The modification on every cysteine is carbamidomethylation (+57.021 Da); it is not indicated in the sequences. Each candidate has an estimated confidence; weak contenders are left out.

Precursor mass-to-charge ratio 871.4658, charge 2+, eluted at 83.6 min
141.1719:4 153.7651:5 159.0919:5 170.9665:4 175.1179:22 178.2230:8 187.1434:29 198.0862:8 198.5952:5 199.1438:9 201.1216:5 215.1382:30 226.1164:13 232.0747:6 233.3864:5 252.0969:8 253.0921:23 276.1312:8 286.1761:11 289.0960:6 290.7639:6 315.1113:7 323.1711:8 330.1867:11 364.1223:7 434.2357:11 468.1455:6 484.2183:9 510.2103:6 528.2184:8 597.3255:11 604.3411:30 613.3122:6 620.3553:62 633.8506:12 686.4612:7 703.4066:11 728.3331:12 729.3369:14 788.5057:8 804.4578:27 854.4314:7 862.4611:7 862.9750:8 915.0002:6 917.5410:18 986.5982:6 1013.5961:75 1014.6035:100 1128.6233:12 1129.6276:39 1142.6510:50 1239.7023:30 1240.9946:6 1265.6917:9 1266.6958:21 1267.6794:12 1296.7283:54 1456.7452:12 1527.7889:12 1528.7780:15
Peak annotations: y1+ (175.1179) | y4+ (434.2357) | y6+ (604.3411) | y7+ (703.4066) | y8+ (804.4578) | y9+ (917.5410) | y11+ (1142.6510) | y12+ (1239.7023) | y12++ (620.3553) | y13+ (1296.7283) | y14+ (1456.7452) | y15+ (1527.7889) | b2+ (215.1382) | b3+ (286.1761) | a2+ (187.1434) | p-H2O++ (862.4611) | int. TV (201.1216) | int. PQ (226.1164) | int. AC (232.0747) | int. ACG (289.0960) | int. CGP (315.1113) | int. PPQ (323.1711)
Peptide matches:
1. TIACGPPQLTVGLTASR: 99%
Chemical formula: C74H128N22O24S
Theoretical neutral mass: 1740.9193 Da
Mass error: -1.3 ppm
Explained intensity: 47%
Source protein: KN motif and ankyrin repeat domain-containing protein 1 (KANK1, Q14678)
Residues: 778-794
Observed mass: 1740.917 Da
Order not fixed by the main ion series: T1-I2, P7-Q8, G12-L13, T14-S16

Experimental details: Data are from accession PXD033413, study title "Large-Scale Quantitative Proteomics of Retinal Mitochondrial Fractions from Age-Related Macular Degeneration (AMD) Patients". Organism of origin: Homo sapiens. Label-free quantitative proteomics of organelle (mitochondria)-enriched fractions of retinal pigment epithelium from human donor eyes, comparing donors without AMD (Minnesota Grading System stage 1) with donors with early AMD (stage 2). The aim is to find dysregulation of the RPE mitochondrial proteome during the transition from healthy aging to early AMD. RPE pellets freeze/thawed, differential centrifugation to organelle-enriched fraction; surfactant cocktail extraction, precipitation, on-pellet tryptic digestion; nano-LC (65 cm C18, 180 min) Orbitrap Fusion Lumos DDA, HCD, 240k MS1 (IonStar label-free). The protease here was trypsin. The mass spectrometer was Orbitrap Fusion Lumos.